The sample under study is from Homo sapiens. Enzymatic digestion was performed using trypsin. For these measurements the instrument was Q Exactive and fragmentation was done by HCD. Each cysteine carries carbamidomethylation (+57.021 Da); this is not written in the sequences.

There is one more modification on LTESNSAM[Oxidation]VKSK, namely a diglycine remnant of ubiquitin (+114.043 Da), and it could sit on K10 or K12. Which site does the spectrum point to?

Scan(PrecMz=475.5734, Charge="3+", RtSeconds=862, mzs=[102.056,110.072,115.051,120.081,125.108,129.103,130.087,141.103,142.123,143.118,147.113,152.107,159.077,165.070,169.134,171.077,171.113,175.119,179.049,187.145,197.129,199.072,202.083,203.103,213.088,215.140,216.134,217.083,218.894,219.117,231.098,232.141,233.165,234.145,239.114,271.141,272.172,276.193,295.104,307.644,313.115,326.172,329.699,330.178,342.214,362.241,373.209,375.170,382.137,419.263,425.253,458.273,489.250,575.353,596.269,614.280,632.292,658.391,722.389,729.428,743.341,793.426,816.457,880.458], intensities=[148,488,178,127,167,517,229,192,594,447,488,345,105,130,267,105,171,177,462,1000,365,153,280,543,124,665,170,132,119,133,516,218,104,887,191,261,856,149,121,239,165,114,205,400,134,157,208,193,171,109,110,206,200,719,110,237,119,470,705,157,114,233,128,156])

The site of modification is K10; the peptide is LTESNSAM[Oxidation]VK[GG]SK. A fit to y1 at 147.113 and y2 at 234.145 is obtained with K10 and not with K12.

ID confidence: almost certain, 99%
Marked peaks:
mz,ion
102.056,imm E
129.103,y1-H2O
130.087,y1-NH3
147.113,y1
187.145,a2
197.129,b2-H2O
215.140,b2
216.134,y2-H2O
234.145,y2
326.172,b3-H2O
458.273,y3-H2O
489.250,internal M[Oxidation]VK[GG]
575.353,y4
614.280,b6-H2O
632.292,b6
658.391,y5-CH4SO
722.389,y5
729.428,y6-CH4SO
793.426,y6
816.457,y7-CH4SO
880.458,y7